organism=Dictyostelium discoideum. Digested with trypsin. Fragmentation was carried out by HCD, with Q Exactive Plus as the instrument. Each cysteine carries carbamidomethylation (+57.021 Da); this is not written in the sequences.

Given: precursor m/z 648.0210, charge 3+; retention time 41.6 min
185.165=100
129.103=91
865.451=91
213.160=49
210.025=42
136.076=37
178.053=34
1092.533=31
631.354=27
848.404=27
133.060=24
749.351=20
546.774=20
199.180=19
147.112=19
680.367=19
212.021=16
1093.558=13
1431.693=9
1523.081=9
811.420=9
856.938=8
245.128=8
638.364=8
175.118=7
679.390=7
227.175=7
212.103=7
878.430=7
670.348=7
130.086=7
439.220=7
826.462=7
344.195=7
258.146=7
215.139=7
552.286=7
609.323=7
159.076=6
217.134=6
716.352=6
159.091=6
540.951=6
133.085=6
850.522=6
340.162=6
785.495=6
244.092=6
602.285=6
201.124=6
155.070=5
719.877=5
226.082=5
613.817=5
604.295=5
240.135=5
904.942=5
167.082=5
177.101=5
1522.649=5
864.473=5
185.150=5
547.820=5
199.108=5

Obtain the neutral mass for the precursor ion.
That works out to 1941.041 Da: (m/z − 1.00728) × 3.

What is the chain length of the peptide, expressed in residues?
Peptide length = 16 residues.

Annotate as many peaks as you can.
[(147.112, "y1 +K"), (439.220, "y3 +YE"), (602.285, "y4 +Y"), (749.351, "y5 +F"), (1092.533, "y8 +PFV"), (546.774, "y8++"), (1431.693, "y11 +PNQ"), (716.352, "y11++"), (865.451, "y14++ +GIK"), (213.160, "b2 +VI"), (850.522, "b8"), (547.820, "b10++ +PF"), (129.103, "y1-H2O"), (130.086, "y1-NH3"), (258.146, "y2-H2O"), (856.938, "y14-NH3++"), (185.165, "a2"), (212.103, "int PN"), (217.134, "int PF-CO"), (245.128, "int PF"), (340.162, "int PNQ"), (344.195, "int PFV"), (136.076, "imm. Y")]

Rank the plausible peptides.
VIGIKPNQPFVFYYEK
Match probability: 99%

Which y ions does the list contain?
y1, y3, y4, y5, y8, y11 and y14.

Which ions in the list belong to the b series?
b2, b8 and b10.

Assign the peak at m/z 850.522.
Assignment for m/z 850.522: b8, i.e. the first 8 residues (VIGIKPNQ), charge 1+.

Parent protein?
Uncharacterized protein (DDB_G0288231, Q54J87), residues 972 to 987.